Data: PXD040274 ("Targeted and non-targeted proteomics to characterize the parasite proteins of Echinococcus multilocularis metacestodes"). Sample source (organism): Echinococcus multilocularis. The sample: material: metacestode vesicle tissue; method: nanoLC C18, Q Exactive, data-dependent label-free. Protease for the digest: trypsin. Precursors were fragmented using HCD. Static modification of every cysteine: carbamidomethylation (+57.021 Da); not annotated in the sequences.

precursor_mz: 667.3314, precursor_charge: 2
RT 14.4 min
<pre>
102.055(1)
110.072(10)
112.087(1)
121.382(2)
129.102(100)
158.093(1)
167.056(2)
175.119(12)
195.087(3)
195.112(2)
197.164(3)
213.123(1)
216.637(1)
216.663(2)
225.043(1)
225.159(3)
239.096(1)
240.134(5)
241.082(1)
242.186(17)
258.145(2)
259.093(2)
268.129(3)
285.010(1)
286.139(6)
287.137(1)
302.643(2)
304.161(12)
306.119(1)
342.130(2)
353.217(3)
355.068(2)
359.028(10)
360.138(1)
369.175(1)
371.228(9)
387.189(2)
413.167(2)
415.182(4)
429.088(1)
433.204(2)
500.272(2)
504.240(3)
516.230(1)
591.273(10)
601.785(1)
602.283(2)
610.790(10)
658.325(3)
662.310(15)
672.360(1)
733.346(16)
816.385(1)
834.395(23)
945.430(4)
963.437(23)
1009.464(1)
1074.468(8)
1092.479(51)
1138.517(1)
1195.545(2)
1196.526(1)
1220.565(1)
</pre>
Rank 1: LKEETAASAEER, near certain, 99%
Formula: C54H92N16O23; Mass error: -2.9 ppm; Intensity explained: 60%; Order not shown by the fragments: none
Fragment annotation: y1 +R 175.119; y2 +E 304.161; y3 +E 433.204; y4 +A 504.240; y5 +S 591.273; y6 +A 662.310; y7 +A 733.346; y8 +T 834.395; y9 +E 963.437; y10 +E 1092.479; y11 +K 1220.565; y11 2+ 610.790; b2 +LK 242.186; b3 +E 371.228; b4 +E 500.272; b6 +TA 672.360; y1-NH3 158.093; y2-NH3 287.137; y8-H2O 816.385; y9-H2O 945.430; y10-H2O 1074.468; y11-H2O 2+ 601.785; y11-NH3 2+ 602.283; b2-NH3 225.159; b3-H2O 353.217; precursor-H2O 2+ 658.325; internal KE-H2O 240.134; internal EE-H2O 241.082; internal KE 258.145; internal EE 259.093; internal EET-H2O 342.130; internal EET 360.138; internal KEE-H2O 369.175; internal KEE 387.189; immonium E 102.055; immonium R-NH3 112.087